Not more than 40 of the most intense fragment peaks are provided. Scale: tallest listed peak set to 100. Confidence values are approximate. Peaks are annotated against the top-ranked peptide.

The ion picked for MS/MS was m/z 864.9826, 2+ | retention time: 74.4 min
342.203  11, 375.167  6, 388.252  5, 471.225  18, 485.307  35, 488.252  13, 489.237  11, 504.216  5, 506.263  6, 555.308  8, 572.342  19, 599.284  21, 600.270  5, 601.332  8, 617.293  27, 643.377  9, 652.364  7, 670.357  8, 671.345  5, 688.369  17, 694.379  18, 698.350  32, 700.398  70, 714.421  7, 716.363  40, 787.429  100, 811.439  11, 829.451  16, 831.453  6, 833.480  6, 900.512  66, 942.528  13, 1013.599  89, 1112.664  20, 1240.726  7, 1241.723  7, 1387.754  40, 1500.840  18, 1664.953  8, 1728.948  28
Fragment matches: 388.252 y3; 485.307 y4; 572.342 y5; 643.377 y6; 700.398 y7; 787.429 y8; 900.512 y9; 1013.599 y10; 1112.664 y11; 1240.726 y12; 1387.754 y13; 694.379 y13²⁺; 1500.840 y14; 342.203 b3; 489.237 b4; 617.293 b5; 716.363 b6; 829.451 b7; 942.528 b8; 555.308 y5-NH3; 471.225 b4-H2O; 599.284 b5-H2O; 600.270 b5-NH3; 652.364 b6-CH4SO; 698.350 b6-H2O; 811.439 b7-H2O; 688.369 a6; 1728.948 precursor; 375.167 int(M[Oxidation]QV); 488.252 int(VLM[Oxidation]Q); 1241.723 y12 isotope
Best match: EVLM[Oxidation]QVILSGASPLQK
Confidence: weak, 50%
Next best: EVLM[Oxidation]QVLLSGASPLQK, weak, 50%
The I/L forms fit the peaks equally well.

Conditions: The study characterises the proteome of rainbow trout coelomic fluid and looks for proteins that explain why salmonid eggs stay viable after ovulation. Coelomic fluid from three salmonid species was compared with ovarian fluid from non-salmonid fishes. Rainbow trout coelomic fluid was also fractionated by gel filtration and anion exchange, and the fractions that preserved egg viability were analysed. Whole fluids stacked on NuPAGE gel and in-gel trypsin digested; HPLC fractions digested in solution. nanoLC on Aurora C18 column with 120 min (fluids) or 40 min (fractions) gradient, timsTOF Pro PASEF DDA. Proteins were proteolysed with trypsin. What were the spectra measured on? timsTOF Pro.